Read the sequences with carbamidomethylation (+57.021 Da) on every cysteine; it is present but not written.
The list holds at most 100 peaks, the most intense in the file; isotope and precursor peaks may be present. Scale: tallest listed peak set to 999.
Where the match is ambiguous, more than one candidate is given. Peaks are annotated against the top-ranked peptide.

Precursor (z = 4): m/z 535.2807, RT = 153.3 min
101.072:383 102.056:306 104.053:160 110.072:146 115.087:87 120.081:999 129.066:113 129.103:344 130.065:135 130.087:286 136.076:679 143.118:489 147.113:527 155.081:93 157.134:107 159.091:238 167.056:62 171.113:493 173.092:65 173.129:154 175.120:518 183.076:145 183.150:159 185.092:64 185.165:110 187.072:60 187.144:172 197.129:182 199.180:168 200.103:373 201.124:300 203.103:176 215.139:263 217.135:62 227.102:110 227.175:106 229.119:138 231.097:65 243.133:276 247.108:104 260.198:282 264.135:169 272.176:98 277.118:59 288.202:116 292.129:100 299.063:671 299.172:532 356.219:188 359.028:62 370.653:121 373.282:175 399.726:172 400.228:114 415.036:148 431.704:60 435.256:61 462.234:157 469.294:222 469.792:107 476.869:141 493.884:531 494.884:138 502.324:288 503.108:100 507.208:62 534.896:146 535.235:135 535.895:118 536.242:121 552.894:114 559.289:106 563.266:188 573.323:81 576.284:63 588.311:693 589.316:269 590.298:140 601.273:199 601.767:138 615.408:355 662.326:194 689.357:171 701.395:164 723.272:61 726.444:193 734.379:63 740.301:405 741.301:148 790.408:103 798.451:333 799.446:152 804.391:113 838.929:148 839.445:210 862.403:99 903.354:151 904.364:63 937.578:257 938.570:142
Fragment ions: 147.113 is y1 +K, 260.198 is y2 +I, 373.282 is y3 +L, 187.144 is y3^2, 502.324 is y4 +E, 615.408 is y5 +L, 937.578 is y8 +PPQ, 469.294 is y8^2, 790.408 is y13^2, 838.929 is y14^2 +P, 171.113 is b2 +VA, 299.172 is b3 +Q, 462.234 is b4 +Y, 559.289 is b5 +P, 601.273 is b10^2, 129.103 is y1-H2O, 130.087 is y1-NH3, 726.444 is y6-NH3, 143.118 is a2, 356.219 is internal LEL, 740.301 is internal PFEDHN, 101.072 is immonium Q, 102.056 is immonium E, 110.072 is immonium H, 120.081 is immonium F, 136.076 is immonium Y, 469.792 is y8^2 13C, 741.301 is internal PFEDHN 13C
Leading candidate: VAQYPFEDHNPPQLELIK (very high)
Modified residues: none | Molecular formula: C99H148N24O29 | Mass error: +4.3 ppm | Bond coverage: 10 of 17 | Order taken from the database: V1-A2, F6-N10, P11-Q13

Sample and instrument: The analysed material came from Homo sapiens. Conditions of this sample: material: colorectal tissue, microdissected cells (FFPE); clinical group: adenoma. The proteins had been digested by trypsin. The fragments were produced by HCD.